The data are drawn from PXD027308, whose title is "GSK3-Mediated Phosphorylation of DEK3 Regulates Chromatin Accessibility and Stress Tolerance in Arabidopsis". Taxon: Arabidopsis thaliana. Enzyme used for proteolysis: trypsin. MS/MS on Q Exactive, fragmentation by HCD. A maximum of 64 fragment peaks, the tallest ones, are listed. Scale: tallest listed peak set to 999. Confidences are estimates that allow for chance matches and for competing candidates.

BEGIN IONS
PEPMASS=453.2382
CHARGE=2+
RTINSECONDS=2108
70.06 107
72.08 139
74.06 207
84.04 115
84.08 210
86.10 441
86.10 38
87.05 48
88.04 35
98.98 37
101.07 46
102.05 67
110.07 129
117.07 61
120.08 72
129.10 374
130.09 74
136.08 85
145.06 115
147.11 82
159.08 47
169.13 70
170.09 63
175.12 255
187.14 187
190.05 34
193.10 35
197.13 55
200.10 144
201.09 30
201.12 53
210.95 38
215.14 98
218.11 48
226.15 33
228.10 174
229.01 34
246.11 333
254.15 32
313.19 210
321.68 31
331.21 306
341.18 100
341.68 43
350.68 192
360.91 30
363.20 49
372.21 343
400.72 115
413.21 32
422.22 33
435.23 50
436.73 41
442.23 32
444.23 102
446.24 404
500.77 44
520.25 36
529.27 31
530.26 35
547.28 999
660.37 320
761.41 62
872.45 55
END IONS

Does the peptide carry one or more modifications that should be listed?
None to report.

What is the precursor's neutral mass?
904.462 Da, from (m/z − 1.00728) × 2.

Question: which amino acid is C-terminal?
Arginine, i.e. R.

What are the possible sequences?
SSAISPSTR 0.95

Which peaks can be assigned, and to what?
70.06 -> immonium P, 74.06 -> immonium T, 86.10 -> immonium L/I, 175.12 -> y1+, 218.11 -> a3+, 228.10 -> b3-H2O+, 246.11 -> b3+, 321.68 -> y6-H2O++, 341.18 -> b4-H2O+, 363.20 -> y3+, 400.72 -> y8-H2O++, 444.23 -> precursor-H2O++, 529.27 -> y5-H2O+, 530.26 -> y5-NH3+, 547.28 -> y5+, 660.37 -> y6+

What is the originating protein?
Ribosome-recycling factor, chloroplastic (RRF, Q9M1X0), residues 37 to 45 (not unique: other genes encoding it, 2).